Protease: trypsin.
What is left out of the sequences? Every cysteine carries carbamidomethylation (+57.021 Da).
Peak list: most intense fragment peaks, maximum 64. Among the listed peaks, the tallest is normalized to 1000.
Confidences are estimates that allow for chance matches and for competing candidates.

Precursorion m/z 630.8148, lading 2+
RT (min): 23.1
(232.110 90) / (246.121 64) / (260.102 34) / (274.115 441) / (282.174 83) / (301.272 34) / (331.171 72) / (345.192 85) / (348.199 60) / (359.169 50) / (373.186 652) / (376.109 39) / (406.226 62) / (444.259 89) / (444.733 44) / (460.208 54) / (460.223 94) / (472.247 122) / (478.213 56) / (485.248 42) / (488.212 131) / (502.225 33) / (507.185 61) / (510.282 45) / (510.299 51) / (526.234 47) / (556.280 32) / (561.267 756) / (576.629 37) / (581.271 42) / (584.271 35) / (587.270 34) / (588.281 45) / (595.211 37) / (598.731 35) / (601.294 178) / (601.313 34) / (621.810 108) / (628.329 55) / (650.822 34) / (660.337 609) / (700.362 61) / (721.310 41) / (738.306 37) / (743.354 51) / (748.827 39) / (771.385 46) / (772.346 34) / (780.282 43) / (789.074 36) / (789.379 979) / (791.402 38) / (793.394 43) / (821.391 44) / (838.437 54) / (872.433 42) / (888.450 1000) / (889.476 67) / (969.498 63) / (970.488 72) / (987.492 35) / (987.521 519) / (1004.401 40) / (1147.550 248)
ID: LCVVEVTNNGR, probability 99%
Mods: only the fixed ones
Theoretical neutral mass: 1259.6292 Da
Mass error: -11.2 ppm
Intensity explained: 79%
Measured neutral mass: 1259.615 Da
Assignments: 232.110 = internal-CV-CO; 246.121 = a2; 260.102 = internal-CV; 274.115 = b2; 345.192 = a3; 359.169 = internal-CVV; 373.186 = b3; 444.259 = a4; 444.733 = y8 2+; 460.223 = y4; 472.247 = b4; 485.248 = y9-H2O 2+; 488.212 = internal-CVVE; 561.267 = y5; 601.294 = b5; 621.810 = precursor-H2O 2+; 660.337 = y6; 700.362 = b6; 771.385 = y7-H2O; 772.346 = y7-NH3; 789.379 = y7; 888.450 = y8; 969.498 = y9-H2O; 970.488 = y9-NH3; 987.521 = y9; 1147.550 = y10